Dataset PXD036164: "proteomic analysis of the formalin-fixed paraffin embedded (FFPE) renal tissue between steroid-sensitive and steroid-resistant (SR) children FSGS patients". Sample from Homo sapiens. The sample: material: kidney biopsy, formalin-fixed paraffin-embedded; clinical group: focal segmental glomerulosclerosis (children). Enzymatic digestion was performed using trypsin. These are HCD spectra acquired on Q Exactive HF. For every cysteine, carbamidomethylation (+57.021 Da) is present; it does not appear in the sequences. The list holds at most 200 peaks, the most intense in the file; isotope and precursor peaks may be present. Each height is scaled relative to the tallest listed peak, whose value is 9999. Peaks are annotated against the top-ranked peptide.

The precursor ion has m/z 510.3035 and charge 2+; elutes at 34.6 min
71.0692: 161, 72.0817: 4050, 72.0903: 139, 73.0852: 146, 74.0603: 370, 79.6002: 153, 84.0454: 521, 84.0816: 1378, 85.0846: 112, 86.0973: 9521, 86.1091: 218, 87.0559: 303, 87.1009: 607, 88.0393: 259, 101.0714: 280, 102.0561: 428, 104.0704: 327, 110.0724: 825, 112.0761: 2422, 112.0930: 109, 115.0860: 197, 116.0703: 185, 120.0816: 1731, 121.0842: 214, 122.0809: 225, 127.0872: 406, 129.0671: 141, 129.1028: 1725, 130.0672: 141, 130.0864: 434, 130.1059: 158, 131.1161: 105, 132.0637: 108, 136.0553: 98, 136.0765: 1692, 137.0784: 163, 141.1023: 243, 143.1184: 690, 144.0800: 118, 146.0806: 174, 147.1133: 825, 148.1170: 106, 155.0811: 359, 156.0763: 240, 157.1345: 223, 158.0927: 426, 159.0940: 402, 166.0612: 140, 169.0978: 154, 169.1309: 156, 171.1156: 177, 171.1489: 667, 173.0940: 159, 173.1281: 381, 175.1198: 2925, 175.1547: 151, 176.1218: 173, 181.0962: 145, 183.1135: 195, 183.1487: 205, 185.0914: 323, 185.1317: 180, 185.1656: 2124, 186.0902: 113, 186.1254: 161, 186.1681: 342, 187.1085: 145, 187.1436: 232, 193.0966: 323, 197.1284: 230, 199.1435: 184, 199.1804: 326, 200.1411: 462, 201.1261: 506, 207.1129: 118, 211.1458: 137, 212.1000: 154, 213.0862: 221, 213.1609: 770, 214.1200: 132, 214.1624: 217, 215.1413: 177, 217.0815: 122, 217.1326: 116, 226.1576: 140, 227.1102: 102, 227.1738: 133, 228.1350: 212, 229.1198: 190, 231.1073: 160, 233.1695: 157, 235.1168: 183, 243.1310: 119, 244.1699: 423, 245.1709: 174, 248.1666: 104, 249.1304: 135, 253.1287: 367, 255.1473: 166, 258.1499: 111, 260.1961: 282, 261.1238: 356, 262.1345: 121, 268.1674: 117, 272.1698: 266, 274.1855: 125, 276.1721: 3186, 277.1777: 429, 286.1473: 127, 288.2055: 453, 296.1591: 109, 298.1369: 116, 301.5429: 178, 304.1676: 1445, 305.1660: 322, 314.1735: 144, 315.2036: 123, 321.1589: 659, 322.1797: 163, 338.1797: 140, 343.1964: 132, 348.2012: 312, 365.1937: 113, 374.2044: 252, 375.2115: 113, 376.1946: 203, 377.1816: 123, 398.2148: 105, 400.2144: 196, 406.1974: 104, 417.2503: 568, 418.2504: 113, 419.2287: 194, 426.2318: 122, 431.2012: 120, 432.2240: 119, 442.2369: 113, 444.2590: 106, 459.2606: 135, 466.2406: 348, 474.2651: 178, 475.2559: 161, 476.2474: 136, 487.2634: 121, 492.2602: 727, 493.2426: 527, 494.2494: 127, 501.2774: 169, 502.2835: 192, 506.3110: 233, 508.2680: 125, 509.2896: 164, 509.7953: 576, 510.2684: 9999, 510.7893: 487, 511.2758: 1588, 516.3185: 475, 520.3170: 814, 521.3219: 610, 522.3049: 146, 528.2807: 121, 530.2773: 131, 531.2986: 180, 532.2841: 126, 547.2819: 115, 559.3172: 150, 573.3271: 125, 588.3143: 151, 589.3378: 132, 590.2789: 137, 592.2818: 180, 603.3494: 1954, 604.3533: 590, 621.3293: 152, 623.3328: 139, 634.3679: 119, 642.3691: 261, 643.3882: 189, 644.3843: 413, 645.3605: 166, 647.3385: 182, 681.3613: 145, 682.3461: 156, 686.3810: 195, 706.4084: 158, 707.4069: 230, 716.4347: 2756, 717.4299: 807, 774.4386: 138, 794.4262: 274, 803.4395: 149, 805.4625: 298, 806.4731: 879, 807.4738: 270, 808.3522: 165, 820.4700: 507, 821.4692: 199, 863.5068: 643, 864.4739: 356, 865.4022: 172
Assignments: imm V 72.0817 | imm V M+1 73.0852 | imm E-18 84.0454 | imm L/I 86.0973 | imm L/I M+1 87.1009 | imm E 102.0561 | imm F 120.0816 | imm F M+1 121.0842 | a1 129.1028 | a1 M+1 130.1059 | y1-17 158.0927 | int SV-18 169.0978 | int LS-28 173.1281 | y1 175.1198 | y1 M+1 176.1218 | int LS-18 183.1135 | int VL-28 185.1656 | int VL-28 M+1 186.1681 | int SV 187.1085 | int LS 201.1261 | int VL 213.1609 | int VL M+1 214.1624 | a2 276.1721 | a2 M+1 277.1777 | y2-18 286.1473 | b2 304.1676 | y3-17 400.2144 | b3 417.2503 | b3 M+1 418.2504 | b4-17 487.2634 | y4 516.3185 | b5 603.3494 | b5 M+1 604.3533 | b6 716.4347 | y7 863.5068
Rank 1: K(fo)FLSVLER - 0.80; (fo)-KFLSVLER - 0.05
Protein match: Epoxide hydrolase 1 (EPHX1, P07099) | Position in protein: 447-454 | Organism: Homo sapiens